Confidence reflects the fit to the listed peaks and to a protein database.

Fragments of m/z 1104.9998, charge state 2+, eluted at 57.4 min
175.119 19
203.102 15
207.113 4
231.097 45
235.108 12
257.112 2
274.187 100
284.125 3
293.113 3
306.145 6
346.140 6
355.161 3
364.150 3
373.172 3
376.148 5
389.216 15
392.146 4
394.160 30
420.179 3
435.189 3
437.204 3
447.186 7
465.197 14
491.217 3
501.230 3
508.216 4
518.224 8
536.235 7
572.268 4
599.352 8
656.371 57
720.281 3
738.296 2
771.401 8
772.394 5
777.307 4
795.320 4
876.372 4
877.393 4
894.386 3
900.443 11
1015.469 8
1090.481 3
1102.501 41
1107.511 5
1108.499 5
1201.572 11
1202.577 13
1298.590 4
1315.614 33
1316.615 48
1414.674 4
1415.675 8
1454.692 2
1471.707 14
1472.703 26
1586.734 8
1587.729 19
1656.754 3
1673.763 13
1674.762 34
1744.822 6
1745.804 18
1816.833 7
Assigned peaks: {"y1 +R": 175.119, "y2 +V": 274.187, "y3 +D": 389.216, "y5 +PI": 599.352, "y6 +G": 656.371, "y7 +D": 771.401, "y8 +E": 900.443, "y9 +D": 1015.469, "y10 +S": 1102.501, "y11 +V": 1201.572, "y12 +N": 1315.614, "y13 +V": 1414.674, "y14 +G": 1471.707, "y15 +D": 1586.734, "y16 +S": 1673.763, "b2 +TE": 231.097, "b3 +Y": 394.160, "b4 +A": 465.197, "b5 +A": 536.235, "b7 +SD": 738.296, "b8 +G": 795.320, "b9 +V": 894.386, "y12-NH3": 1298.590, "y14-NH3": 1454.692, "y16-NH3": 1656.754, "b3-H2O": 376.148, "b4-H2O": 447.186, "b5-H2O": 518.224, "b7-H2O": 720.281, "b8-H2O": 777.307, "b9-H2O": 876.372, "b11-NH3": 1090.481, "a2": 203.102, "a4": 437.204, "int(YA-CO)": 207.113, "int(YA)": 235.108, "int(EY)": 293.113, "int(YAA)": 306.145, "int(EYA-H2O)": 346.140, "int(EYA)": 364.150, "int(EYAA)": 435.189, "y11 M+1": 1202.577, "y12 M+1": 1316.615}
Assignment: TEYAASDGVNVSDEDGPIDVR
How sure: secure, 99%
Molecular formula: C91H141N25O39
Monoisotopic mass: 2207.9818 Da
Precursor error: +1.4 ppm
Bonds covered: 18 of 20
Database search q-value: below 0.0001
Measured neutral mass: 2207.985 Da
Residues the ladder does not order: T1-E2, P17-I18

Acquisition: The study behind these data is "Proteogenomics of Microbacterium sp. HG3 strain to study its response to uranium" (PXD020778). Sampled organism(s): Microbacterium sp. Digestion protease: trypsin. Spectrometer: Q Exactive HF.